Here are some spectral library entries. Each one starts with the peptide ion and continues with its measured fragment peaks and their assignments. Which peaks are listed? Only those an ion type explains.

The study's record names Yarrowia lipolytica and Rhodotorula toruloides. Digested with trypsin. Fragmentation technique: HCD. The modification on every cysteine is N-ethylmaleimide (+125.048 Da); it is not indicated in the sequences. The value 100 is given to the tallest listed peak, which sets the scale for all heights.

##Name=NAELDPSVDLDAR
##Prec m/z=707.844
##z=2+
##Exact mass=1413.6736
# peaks
158.092 [10] = a2
169.060 [6] = b2-NH3
175.118 [5] = y1
186.086 [37] = b2
213.084 [4] = internal DP
246.156 [13] = y2
298.102 [5] = b3-NH3
315.129 [32] = b3
358.163 [5] = internal ELD
428.216 [5] = b4
436.727 [7] = y8^2
543.246 [7] = b5
758.371 [7] = y7-NH3
775.390 [8] = y7
872.446 [100] = y8
987.474 [39] = y9
1100.556 [31] = y10
1229.607 [12] = y11
Confidence: 0.99

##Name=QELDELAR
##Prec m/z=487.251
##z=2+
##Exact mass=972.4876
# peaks
175.118 [7] = y1
229.118 [6] = internal LD
230.112 [5] = a2
240.096 [8] = b2-H2O
241.081 [6] = b2-NH3
245.076 [5] = internal DE
246.155 [11] = y2
258.108 [5] = b2
349.693 [1] = y6-H2O^2
353.181 [1] = b3-H2O
354.165 [3] = b3-NH3
358.160 [3] = internal ELD
358.700 [4] = y6^2
359.240 [14] = y3
468.209 [4] = b4-H2O
478.246 [100] = precursor-H2O^2
585.299 [3] = y5-H2O
597.252 [2] = b5-H2O
598.240 [1] = b5-NH3
603.310 [37] = y5
716.395 [33] = y6
781.378 [1] = b7-H2O
845.439 [6] = y7
Confidence: 0.99

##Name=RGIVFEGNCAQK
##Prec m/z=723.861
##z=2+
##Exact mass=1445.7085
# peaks
129.101 [43] = y1-H2O
130.085 [24] = y1-NH3
147.112 [38] = y1
257.160 [22] = y2-H2O
258.142 [29] = y2-NH3
275.171 [19] = y2
346.209 [18] = y3
426.283 [20] = b4
551.262 [34] = b9^2
573.352 [15] = b5
702.394 [45] = b6
715.347 [100] = precursor-NH3^2
759.416 [26] = b7
873.458 [52] = b8
1021.438 [16] = y8
1073.515 [16] = a9
1101.515 [49] = b9
1144.551 [54] = a10
1172.554 [94] = b10
1272.611 [21] = y11-H2O
1300.614 [72] = b11
Confidence: 0.99